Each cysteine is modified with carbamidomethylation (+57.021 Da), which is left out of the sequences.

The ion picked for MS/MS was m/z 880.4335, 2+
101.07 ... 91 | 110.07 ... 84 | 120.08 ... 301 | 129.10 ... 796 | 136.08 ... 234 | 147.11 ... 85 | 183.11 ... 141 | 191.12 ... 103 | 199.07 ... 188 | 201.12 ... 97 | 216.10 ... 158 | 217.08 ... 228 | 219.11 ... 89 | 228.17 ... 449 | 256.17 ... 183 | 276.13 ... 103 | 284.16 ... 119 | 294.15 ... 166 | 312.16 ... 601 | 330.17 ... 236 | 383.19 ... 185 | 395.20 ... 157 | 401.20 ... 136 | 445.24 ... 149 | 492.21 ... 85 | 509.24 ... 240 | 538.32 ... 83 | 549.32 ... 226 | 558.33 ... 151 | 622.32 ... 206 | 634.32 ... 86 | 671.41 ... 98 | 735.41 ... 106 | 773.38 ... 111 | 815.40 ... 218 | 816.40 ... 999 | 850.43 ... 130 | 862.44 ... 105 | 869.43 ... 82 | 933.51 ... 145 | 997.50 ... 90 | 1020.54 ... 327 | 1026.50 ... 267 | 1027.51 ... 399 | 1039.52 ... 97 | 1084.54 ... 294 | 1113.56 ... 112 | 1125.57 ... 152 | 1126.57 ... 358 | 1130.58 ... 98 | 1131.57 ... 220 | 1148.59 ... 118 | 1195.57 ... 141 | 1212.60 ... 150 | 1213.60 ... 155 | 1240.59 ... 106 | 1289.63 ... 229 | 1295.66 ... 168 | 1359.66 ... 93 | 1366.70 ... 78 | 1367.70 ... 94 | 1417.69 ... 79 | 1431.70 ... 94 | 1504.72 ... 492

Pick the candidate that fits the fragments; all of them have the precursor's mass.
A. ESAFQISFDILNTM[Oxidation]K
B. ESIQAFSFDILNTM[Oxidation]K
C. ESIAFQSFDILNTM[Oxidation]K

Final answer: C, ESIAFQSFDILNTM[Oxidation]K. Matched b and y ions stand at 10 for A, 11 for B and 14 for C.

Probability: 99%
What each peak is: 129.10 [y1-H2O], 312.16 [b3-H2O], 1020.54 [y9-CH4SO], 120.08 [immonium F], 1084.54 [y9], 509.24 [y4], 330.17 [b3], 217.08 [b2], 622.32 [y5], 199.07 [b2-H2O], 383.19 [b4-H2O], 1295.66 [y11-CH4SO], 294.15 [y2], 395.20 [y3], 1213.60 [y10 isotope], 558.33 [y5-CH4SO], 1212.60 [y10], 445.24 [y4-CH4SO], 933.51 [y8-CH4SO], 1195.57 [y10-NH3], 401.20 [b4], 850.43 [y7], 1148.59 [y10-CH4SO], 735.41 [y6], 276.13 [y2-H2O], 671.41 [y6-CH4SO], 1367.70 [y12-CH4SO isotope], 1359.66 [y11], 101.07 [immonium Q], 997.50 [y8], 492.21 [y4-NH3], 147.11 [y1], 1366.70 [y12-CH4SO]